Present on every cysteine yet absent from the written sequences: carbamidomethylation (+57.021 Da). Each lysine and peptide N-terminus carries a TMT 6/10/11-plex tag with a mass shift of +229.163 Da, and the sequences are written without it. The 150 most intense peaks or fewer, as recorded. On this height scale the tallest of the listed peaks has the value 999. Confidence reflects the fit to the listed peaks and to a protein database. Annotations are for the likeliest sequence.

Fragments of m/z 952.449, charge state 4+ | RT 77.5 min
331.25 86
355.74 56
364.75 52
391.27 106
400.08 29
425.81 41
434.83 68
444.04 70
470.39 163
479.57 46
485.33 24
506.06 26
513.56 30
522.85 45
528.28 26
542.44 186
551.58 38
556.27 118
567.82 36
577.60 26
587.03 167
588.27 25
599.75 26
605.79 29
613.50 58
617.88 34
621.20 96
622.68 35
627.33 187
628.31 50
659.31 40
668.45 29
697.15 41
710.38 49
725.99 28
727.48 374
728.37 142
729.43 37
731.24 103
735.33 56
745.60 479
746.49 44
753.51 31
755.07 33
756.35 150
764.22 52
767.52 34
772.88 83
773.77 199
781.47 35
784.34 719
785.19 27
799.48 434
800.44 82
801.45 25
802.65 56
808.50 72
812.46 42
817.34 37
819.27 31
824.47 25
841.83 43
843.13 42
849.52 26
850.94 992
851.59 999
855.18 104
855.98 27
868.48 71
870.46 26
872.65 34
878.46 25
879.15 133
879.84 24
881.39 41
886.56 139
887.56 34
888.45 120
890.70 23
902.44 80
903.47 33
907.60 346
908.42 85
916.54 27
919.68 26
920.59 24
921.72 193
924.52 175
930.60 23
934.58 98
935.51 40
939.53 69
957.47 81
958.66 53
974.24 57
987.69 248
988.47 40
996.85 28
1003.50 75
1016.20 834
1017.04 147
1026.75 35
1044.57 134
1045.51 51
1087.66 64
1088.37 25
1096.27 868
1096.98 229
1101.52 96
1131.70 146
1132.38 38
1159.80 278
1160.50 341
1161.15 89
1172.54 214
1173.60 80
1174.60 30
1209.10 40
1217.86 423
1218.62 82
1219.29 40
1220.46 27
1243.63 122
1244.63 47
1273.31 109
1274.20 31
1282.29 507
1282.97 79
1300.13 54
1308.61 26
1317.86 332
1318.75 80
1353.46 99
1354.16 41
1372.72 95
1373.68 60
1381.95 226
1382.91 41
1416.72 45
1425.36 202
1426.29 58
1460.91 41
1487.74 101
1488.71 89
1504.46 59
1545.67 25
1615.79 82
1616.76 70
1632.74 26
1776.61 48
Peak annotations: 745.60 [y10++], 850.94 [y12++ +PN], 907.60 [y13++ +L], 987.69 [y14++ +C], 1016.20 [y15++ +G], 1096.27 [y16++ +C], 731.24 [y16+++], 1131.70 [y17++ +A], 1160.50 [y18++ +G], 773.77 [y18+++], 1217.86 [y19++ +D], 1282.29 [y20++ +E], 855.18 [y20+++], 1317.86 [y21++ +A], 1353.46 [y22++ +A], 902.44 [y22+++], 1381.95 [y23++ +G], 921.72 [y23+++], 1425.36 [y24++ +S], 331.25 [b1 +T], 485.33 [b3 +PG], 556.27 [b4 +A], 627.33 [b5 +A], 799.48 [b7 +TA], 886.56 [b8 +S], 957.47 [b9 +A], 1044.57 [b10 +S], 1101.52 [b11 +G], 1172.54 [b12 +A], 587.03 [b12++], 1243.63 [b13 +A], 1372.72 [b14 +E], 1487.74 [b15 +D], 772.88 [b16++ +G], 1615.79 [b17 +A], 888.45 [b18++ +C], 710.38 [b6-H2O], 868.48 [b8-H2O], 939.53 [b9-H2O], 628.31 [b5 isotope], 800.44 [b7 isotope], 887.56 [b8 isotope], 1045.51 [b10 isotope], 1173.60 [b12 isotope], 1244.63 [b13 isotope], 1373.68 [b14 isotope], 1488.71 [b15 isotope], 1616.76 [b17 isotope]
Call: TPGAATASASGAAEDGACGCLPNPGTFEECHRK via the M+1 peak (leaning, 75%); or TPGAATASASGAAEDGACGCLPN[+0.9840]PGTFEECHRK (doubtful, 10%)
The 1 Da shift has two readings: isotope or deamidation.
Protein's organism: Homo sapiens

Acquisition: Organism(s): Homo sapiens. Sample conditions: run type: fraction series; strain: Jurkat; material: cells; health: T-cell acute lymphoblastic leukemia cell line; time: 4 hours; tmt channels: vehicle (DMSO) x3, ALV1 1 µM, ALV2 1 µM; fraction: 7. Digestion was done with trypsin. MS/MS on Orbitrap Fusion Lumos, fragmentation by CID. Fragment masses are of low resolution, good to about 0.5 m/z.